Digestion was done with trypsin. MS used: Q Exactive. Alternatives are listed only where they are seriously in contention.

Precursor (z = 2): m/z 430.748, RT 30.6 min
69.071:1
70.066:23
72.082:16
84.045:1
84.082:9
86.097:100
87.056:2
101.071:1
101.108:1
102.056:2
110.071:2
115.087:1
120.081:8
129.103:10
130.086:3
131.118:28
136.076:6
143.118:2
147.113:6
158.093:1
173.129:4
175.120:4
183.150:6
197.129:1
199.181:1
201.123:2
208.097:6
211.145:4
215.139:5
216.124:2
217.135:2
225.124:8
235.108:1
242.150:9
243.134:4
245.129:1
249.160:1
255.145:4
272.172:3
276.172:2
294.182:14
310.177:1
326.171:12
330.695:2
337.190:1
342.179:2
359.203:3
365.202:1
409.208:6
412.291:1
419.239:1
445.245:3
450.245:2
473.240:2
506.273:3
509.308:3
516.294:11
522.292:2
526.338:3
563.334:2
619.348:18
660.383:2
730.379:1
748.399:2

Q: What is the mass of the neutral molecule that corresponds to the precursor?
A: 859.481 Da [(m/z − 1.00728) × 2].

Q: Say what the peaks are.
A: 70.066 imm. P, 84.045 imm. Q-NH3, 84.082 imm. K-NH3, 86.097 imm. L/I, 101.071 imm. Q, 101.108 imm. K, 120.081 imm. F, 129.103 y_1-H2O, 130.086 y_1-NH3, 147.113 y_1, 183.150 PL-CO internal, 211.145 PL internal, 225.124 b_2-NH3, 242.150 b_2, 276.172 y_2-H2O, 294.182 y_2, 310.177 y_5²⁺, 326.171 PLD internal, 365.202 y_6-H2O²⁺, 409.208 y_3, 473.240 PLDF internal, 522.292 y_4, 619.348 y_5, 730.379 y_6-NH3

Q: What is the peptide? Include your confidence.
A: LQPLDFK - confident

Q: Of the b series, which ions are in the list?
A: b2.

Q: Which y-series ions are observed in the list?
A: y1, y2, y3, y4 and y5.